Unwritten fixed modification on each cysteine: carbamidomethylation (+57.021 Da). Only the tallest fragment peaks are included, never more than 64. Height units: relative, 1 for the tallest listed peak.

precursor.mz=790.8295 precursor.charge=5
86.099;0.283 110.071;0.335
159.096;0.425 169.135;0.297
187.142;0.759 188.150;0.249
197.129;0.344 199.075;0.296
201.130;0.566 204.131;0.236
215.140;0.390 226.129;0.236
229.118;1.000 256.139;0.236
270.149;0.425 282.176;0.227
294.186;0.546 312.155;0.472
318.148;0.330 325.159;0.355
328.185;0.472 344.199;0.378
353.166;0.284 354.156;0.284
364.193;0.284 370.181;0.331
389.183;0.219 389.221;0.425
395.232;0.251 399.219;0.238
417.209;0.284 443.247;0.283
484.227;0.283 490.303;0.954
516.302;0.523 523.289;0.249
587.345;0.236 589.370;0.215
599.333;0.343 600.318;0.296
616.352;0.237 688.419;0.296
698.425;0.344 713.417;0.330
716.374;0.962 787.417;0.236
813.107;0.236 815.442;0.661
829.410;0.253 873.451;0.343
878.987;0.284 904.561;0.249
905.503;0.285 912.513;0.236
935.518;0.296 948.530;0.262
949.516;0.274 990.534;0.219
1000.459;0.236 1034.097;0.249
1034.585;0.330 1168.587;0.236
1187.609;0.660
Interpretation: VEVAPGYVVTVLTWPGTNPTLSSILLNSHTDVVPVFK [strong, 90%]
Modified residues: none; Monoisotopic mass: 3949.1241 Da; Precursor error: -3.3 ppm; Explained intensity: 33%; Bond coverage: 10 of 36; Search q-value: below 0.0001; Species: Homo sapiens; Neutral mass: 3949.111 Da
Fragment annotation: y2 294.186, y3 2+ 197.129, y4 490.303, y5 589.370, y19 2+ 1034.097, b2 229.118, b3 328.185, b4 399.219, b7 716.374, b8 815.442, precursor-NH3 5+ 787.417, int PGY 318.148, int PVF 344.199, int APGY 389.183, immonium L/I 86.099, immonium H 110.071

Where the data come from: Sample from Homo sapiens. Tryptic peptides from 4 µg cell lysate, injected onto 2 m monolithic silica C18 capillary column (100 µm i.d.), 8 h gradient at 500 nL/min, TripleTOF 5600. The sample: material: induced pluripotent stem cells; strain: 32R1-P32. Enzyme used for proteolysis: trypsin. Note that the instrument was TripleTOF 5600.